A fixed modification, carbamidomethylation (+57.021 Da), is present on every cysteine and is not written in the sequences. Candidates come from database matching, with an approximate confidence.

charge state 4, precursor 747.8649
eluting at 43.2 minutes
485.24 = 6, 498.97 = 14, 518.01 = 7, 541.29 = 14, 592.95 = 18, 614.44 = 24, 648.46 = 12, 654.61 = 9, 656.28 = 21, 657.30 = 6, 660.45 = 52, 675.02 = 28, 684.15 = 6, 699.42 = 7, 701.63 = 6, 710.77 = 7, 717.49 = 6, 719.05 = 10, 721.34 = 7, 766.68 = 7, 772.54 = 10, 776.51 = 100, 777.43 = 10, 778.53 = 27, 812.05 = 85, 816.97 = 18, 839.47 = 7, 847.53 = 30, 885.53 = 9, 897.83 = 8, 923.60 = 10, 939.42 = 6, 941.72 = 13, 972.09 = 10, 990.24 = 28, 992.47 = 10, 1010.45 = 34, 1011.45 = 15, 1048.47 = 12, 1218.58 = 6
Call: GPSLSVDPEGAPSTAAGPGLPHGEGSTACRR
Estimated confidence: 0.90
Runners-up: nothing close
Formula: C123H198N40O45S | Monoisotopic mass: 2987.4155 Da | Cleavages seen: 11 of 30 | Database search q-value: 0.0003 | Observed mass: 2987.430 Da | Stretches of unproven order: G1-V6, P8-G10, G17-P18, G19-L20, P21-R31
Annotation: 776.51 [y15^2], 812.05 [y16^2], 660.45 [y20^3], 1010.45 [b11], 847.53 [y17^2], 990.24 [y20^2], 675.02 [b15-H2O^2], 778.53 [y24^3], 614.44 [y11^2], 656.28 [b7], 816.97 [y25^3], 1011.45 [b11 isotope], 541.29 [b6], 941.72 [y19^2], 648.46 [b14^2], 992.47 [b11-H2O], 897.83 [y18^2], 699.42 [y13^2], 518.01 [y15^3], 657.30 [b7 isotope], 939.42 [b10]

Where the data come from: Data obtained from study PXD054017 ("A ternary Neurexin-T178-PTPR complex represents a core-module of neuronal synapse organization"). Organisms in this study: Mus musculus and Rattus norvegicus. Digestion enzyme: trypsin. Fragmentation method: CID. MS2 resolution: low (0.5 m/z tolerance).